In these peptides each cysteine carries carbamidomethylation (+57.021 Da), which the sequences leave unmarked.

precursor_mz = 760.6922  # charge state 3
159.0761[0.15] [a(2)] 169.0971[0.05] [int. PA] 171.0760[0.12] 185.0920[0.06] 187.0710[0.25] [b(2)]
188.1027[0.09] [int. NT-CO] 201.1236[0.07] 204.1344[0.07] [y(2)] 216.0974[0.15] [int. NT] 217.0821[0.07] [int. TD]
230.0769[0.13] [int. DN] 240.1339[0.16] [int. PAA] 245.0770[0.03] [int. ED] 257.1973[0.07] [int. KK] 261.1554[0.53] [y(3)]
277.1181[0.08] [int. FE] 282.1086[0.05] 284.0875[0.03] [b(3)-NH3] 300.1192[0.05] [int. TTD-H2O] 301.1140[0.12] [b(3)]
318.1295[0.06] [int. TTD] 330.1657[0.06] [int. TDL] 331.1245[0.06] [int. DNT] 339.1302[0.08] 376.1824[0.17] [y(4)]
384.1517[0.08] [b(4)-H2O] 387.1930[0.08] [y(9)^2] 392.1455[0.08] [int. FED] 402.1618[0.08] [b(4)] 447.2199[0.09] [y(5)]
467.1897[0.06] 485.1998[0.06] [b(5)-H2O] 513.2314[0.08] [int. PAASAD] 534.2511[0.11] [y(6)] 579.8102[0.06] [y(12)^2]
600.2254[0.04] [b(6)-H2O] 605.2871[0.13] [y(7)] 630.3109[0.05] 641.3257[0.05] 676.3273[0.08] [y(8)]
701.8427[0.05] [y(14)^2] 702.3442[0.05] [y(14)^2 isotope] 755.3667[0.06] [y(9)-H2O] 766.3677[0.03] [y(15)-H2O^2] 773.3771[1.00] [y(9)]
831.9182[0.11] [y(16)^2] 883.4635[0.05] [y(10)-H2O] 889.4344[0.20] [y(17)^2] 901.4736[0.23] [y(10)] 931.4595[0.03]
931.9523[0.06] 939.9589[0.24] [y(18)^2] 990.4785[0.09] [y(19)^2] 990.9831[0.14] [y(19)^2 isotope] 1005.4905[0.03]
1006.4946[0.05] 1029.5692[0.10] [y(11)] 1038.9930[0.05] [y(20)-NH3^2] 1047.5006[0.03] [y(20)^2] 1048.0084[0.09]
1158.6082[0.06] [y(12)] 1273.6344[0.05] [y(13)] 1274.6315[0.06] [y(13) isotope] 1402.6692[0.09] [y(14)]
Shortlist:
1) ADNTTDLFEDEKKPAASADGGK: 99%
Modified residues: none
Formula: C95H150N26O39
Calculated mass: 2279.0553 Da
Precursor mass error: -0.3 ppm
Matched intensity: 89%
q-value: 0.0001
Protein's organism: Roseburia intestinalis
Observed mass: 2279.055 Da

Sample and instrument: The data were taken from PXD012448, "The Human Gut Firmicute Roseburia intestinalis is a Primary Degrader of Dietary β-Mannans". Sample species: Roseburia intestinalis L1-82. Sample details: strain: L1-82; genome: PRJNA30005; medium: YCFA with 0.5% glucose; time: mid-exponential phase. The peptides result from digestion with trypsin. Acquired on Q Exactive with HCD.